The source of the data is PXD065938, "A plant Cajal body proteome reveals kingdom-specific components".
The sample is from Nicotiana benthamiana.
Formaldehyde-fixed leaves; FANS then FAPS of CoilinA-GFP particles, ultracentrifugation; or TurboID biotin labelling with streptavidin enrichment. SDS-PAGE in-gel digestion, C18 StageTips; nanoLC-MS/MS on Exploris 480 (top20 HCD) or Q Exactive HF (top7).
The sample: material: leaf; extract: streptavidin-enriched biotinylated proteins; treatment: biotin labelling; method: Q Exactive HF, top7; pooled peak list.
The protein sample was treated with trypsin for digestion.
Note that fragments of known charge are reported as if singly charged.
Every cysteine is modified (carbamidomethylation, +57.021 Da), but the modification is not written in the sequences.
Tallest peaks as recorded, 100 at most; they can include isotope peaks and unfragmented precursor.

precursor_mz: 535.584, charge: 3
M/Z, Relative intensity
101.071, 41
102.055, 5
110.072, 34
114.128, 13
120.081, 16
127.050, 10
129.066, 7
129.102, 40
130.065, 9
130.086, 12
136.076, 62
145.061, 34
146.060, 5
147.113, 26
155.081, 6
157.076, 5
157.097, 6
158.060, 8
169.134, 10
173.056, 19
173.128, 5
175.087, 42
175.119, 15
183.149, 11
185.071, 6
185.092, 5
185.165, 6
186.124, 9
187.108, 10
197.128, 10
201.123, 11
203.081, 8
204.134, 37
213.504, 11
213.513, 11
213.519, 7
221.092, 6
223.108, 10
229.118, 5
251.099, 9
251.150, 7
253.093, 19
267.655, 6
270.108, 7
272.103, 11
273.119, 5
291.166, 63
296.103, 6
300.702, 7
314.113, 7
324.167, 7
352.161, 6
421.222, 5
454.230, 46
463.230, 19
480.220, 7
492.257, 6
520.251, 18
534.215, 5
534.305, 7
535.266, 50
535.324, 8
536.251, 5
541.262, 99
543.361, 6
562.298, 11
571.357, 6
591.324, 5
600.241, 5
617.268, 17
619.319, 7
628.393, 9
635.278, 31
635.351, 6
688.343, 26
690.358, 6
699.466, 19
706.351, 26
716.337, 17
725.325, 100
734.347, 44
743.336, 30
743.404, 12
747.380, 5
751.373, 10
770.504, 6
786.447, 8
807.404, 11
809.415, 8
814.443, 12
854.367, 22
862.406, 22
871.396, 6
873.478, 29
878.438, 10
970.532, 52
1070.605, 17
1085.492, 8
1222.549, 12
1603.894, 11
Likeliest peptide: DGPIHDVQW(+15.99)SYSGK
Posterior probability: 90%
Modified residues: oxidation on W9
Explained intensity: 59%
Cleavages seen: 12 of 13
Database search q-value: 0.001
Precursor neutral mass: 1603.730 Da
Peak labels:
147.113  y1
204.134  y2
291.166  y3
454.230  y4
541.262  y5
743.336  y6
871.396  y7
1085.492  y9
1222.549  y10
173.056  b2
270.108  b3
520.251  b5
635.278  b6
734.347  b7
862.406  b8
129.102  y1-H2O
130.086  y1-NH3
186.124  y2-H2O
187.108  y2-NH3
725.325  y6-H2O
854.367  y7-NH3
617.268  b6-H2O
716.337  b7-H2O
145.061  a2
492.257  a5
706.351  a7
155.081  int GP
251.150  int IH
253.093  int HD
352.161  int HDV
463.230  int PIHD
480.220  int HDVQ
562.298  int PIHDV
690.358  int PIHDVQ
101.071  imm Q
110.072  imm H
136.076  imm Y